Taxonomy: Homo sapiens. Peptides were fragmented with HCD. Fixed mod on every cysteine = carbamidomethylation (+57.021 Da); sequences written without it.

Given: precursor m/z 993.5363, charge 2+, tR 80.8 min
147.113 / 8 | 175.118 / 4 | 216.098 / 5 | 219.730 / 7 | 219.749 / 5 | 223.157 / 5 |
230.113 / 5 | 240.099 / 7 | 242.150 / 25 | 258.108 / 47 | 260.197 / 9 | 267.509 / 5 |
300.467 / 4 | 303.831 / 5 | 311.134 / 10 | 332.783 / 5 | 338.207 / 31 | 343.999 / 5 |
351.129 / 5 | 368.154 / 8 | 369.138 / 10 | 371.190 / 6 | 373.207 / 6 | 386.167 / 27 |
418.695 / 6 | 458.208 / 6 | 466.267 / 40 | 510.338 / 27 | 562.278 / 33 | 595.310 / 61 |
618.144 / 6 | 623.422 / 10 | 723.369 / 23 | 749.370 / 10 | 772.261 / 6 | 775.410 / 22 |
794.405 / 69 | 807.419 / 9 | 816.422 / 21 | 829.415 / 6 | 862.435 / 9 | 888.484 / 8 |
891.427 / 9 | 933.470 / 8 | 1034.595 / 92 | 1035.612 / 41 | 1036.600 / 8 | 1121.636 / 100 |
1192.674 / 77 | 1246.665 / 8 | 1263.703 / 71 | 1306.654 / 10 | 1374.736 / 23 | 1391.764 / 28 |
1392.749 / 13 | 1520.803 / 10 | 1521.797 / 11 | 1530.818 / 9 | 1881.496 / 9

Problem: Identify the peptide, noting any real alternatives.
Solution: [Gln->pyro-Glu]-QLIQEQAASPNAEIHILK - confident

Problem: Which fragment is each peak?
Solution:
mz,ion
1121.636,y10
1034.595,y9
1192.674,y11
1263.703,y12
794.405,b7
595.310,b5
258.108,int. QE
466.267,b4
338.207,b3
1391.764,y13
510.338,y4
386.167,int. QEQ
242.150,int. IQ
1374.736,y13-NH3
723.369,b6
816.422,y15-NH3++
1521.797,y14 isotope
1520.803,y14
623.422,y5
260.197,y2
1246.665,y12-NH3
368.154,int. QEQ-H2O
147.113,y1
240.099,int. QE-H2O
371.190,int. IQE
230.113,int. AAS

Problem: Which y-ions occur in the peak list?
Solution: y1, y2, y4, y5, y9, y10, y11, y12, y13 and y14.

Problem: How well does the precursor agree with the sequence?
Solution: The m/z calculates to 993.5364, so the error is -0.1 ppm.